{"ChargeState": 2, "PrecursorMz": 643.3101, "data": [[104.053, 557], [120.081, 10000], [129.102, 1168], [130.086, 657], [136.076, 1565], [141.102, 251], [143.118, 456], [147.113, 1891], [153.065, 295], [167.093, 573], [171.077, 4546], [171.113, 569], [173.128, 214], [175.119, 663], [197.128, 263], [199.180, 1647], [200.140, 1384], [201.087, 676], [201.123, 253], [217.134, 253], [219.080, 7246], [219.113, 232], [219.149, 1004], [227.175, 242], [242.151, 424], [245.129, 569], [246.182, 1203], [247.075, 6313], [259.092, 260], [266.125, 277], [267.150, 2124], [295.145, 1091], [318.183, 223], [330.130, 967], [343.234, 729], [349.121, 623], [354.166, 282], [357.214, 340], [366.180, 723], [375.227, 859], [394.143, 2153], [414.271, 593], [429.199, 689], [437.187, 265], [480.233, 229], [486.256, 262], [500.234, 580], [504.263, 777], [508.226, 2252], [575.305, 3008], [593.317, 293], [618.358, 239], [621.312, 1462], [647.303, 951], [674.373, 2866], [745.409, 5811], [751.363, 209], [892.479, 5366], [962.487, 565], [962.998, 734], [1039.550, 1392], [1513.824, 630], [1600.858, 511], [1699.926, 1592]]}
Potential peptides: {"DMFFAVAEEVK": 0.99}
Chemical formula: C59H88N12O18S; Share of listed intensity explained: 69%; Backbone bonds with an ion: 9 of 10; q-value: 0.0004; Protein: Acetyl-CoA carboxylase, putative (Tb08.10K10.720, Q57YR7); Residues: 239-249; Measured neutral mass: 1284.606 Da
Matched peaks:
104.053,imm M
120.081,imm F
129.102,y1-18
130.086,y1-17
143.118,int. AV-28
147.113,y1
171.113,int. AV
201.087,int. AE
219.080,a2
219.113,int. FA
242.151,int. AVA
246.182,y2
247.075,b2
259.092,int. EE
267.150,int. FF-28
295.145,int. FF
318.183,int. FAV
330.130,int. AEE
357.214,y3-18
366.180,int. FFA
375.227,y3
394.143,b3
429.199,int. VAEE
486.256,y4-18
504.263,y4
575.305,y5
674.373,y6
745.409,y7
892.479,y8
1039.550,y9

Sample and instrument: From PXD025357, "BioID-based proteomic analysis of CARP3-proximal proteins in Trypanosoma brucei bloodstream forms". The sample comes from Trypanosoma brucei. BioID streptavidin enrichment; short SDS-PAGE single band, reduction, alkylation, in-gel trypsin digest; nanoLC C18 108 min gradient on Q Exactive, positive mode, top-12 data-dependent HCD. Sample details: material: cells; time: bloodstream form. Proteolytic enzyme: trypsin. Measurements were performed with Q Exactive as the instrument. Charge deconvolution was applied to those fragments whose charge was readable.